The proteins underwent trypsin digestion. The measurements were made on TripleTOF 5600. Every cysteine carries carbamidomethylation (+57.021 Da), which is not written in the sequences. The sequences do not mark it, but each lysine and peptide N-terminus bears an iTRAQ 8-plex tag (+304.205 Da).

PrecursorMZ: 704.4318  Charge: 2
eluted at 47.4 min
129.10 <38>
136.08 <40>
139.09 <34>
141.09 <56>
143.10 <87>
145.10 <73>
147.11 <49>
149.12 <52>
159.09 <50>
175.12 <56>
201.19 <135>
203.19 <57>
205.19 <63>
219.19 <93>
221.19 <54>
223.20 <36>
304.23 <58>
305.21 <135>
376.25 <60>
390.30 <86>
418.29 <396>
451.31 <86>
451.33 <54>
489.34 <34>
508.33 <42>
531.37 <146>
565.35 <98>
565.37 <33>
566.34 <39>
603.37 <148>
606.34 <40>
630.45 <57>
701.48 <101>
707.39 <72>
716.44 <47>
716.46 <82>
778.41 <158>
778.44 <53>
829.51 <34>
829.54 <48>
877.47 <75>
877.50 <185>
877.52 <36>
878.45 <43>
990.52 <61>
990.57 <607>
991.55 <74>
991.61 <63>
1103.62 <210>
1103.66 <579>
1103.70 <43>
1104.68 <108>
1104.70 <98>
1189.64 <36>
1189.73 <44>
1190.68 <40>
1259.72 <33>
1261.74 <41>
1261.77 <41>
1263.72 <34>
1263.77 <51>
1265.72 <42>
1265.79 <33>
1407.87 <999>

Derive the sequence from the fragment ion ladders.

A neutral mass of 1406.849 Da follows from the precursor at m/z 704.4318 with charge 2+.

y series (read from the C-terminus; start 19.018, water plus a proton):
y1 175.12: +156.10 = R
y? 606.34: +431.22 = unidentified residues
y? 707.39: +101.05 = T
y? 778.41: +71.02 = A
y? 877.50: +99.09 = V
y? 990.57: +113.07 = L/I
Gap between the last y ion and the whole peptide (MH+): 417.29 = L/I with the terminal +304.21

b series | from N-terminus | start H+ (1.007):
b1 418.29: +417.28 = L/I with the terminal +304.21
b2 531.37: +113.08 = L/I
b3 630.45: +99.08 = V
b4 701.48: +71.03 = A

Partial sequence: LLVAT[431.22 Da]R. L = Leu or Ile.

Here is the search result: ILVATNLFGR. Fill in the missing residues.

Gap 431.22 -> NLFG (431.217)
The whole peptide comes to 1406.855 Da, against 1406.849 measured.

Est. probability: 0.99
Peak labels:
* 175.12 = y1
* 606.34 = y5
* 707.39 = y6
* 778.41 = y7
* 877.50 = y8
* 990.57 = y9
* 418.29 = b1
* 531.37 = b2
* 630.45 = b3
* 701.48 = b4
* 390.30 = a1
* 1407.87 = p
* 305.21 = intact tag